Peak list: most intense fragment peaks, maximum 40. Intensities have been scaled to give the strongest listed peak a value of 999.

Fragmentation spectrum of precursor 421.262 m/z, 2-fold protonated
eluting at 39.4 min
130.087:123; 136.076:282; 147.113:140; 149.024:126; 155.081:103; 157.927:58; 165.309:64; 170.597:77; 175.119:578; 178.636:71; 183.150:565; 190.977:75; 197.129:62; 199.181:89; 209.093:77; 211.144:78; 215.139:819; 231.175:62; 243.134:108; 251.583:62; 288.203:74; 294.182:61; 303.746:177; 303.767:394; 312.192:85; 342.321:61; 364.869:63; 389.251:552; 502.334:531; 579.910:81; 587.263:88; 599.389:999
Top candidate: LEPITLR, probable; alternatively ELPLLTR, unlikely
Theoretical neutral mass: 840.5069 Da
Backbone bonds with an ion: 5 of 6
Measured neutral mass: 840.509 Da
Residues whose order the peaks leave open: L1-E2
Ion assignments, assuming the first:
130.087:123 [unknown]; 136.076:282 [unknown]; 147.113:140 [unknown]; 149.024:126 [unknown]; 155.081:103 [unknown]; 157.927:58 [unknown]; 165.309:64 [unknown]; 170.597:77 [unknown]; 175.119:578 [y1]; 178.636:71 [unknown]; 183.150:565 [internal-PI-CO]; 190.977:75 [unknown]; 197.129:62 [unknown]; 199.181:89 [unknown]; 209.093:77 [unknown]; 211.144:78 [internal-PI]; 215.139:819 [a2]; 231.175:62 [unknown]; 243.134:108 [b2]; 251.583:62 [unknown]; 288.203:74 [y2]; 294.182:61 [unknown]; 303.746:177 [unknown]; 303.767:394 [unknown]; 312.192:85 [a3]; 342.321:61 [unknown]; 364.869:63 [unknown]; 389.251:552 [y3]; 502.334:531 [y4]; 579.910:81 [unknown]; 587.263:88 [unknown]; 599.389:999 [y5]

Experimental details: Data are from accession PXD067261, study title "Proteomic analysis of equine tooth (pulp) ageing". The sample was obtained from Equus caballus. Enzyme: trypsin. Note that the instrument was Q Exactive HF.